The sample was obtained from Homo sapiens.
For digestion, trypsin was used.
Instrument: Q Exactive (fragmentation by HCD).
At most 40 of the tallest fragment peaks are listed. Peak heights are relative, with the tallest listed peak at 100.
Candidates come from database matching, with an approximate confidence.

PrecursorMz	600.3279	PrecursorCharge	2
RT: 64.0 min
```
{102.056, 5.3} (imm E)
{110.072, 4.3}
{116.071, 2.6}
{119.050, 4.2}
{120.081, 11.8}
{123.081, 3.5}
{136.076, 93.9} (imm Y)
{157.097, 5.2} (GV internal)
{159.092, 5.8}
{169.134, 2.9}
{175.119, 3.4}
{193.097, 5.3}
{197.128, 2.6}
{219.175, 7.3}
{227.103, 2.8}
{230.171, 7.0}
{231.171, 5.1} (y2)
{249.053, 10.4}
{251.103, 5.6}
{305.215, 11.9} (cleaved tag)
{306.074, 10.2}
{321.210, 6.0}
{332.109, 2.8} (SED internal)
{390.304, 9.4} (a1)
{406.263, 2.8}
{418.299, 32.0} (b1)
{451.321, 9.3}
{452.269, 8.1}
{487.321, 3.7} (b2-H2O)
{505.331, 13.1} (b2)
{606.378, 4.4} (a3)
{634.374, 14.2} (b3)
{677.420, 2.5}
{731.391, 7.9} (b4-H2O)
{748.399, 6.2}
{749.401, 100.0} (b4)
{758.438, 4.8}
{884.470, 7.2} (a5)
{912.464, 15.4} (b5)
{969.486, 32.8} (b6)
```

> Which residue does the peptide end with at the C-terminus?
Leucine or isoleucine (L/I)

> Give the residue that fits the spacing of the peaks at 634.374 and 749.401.
A gap of 115.027 fits aspartate (D), residue mass 115.027.

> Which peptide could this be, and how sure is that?
- (+304.21)-LSEDYGVL: secure

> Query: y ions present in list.
y2.

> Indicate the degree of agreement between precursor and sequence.
The m/z should be 600.3276 in theory, so the error is +0.5 ppm.